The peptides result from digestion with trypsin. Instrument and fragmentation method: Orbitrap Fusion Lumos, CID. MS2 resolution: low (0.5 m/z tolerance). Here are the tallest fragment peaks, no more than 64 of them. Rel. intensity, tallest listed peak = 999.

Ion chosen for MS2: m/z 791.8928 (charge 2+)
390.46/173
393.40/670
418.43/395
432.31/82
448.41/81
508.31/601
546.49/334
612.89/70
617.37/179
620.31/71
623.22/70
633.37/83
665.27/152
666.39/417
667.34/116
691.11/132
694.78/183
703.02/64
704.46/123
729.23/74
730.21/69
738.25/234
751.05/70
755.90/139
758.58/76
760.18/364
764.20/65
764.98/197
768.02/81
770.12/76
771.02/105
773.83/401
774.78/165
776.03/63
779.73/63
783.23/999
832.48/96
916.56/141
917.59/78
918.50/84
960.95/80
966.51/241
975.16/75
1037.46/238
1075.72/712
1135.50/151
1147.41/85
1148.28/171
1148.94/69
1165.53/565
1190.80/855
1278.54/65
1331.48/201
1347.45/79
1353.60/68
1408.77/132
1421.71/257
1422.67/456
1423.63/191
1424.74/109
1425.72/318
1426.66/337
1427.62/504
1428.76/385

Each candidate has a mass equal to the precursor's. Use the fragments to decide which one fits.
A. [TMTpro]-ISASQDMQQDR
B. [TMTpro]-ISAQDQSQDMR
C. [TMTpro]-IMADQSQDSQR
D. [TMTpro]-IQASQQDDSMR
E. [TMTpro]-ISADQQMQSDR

[TMTpro]-IQASQQDDSMR, candidate D. Matches among the b and y ions: 5 for A, 5 for B, 6 for C, 16 for D and 5 for E.

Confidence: 99%
Peaks accounted for:
mz,ion
390.46,a1
393.40,y3
418.43,b1
508.31,y4
546.49,b2
617.37,b3
623.22,y5
704.46,b4
783.23,precursor-H2O++
832.48,b5
966.51,y8
1037.46,y9
1075.72,b7
1165.53,y10
1190.80,b8
1408.77,b10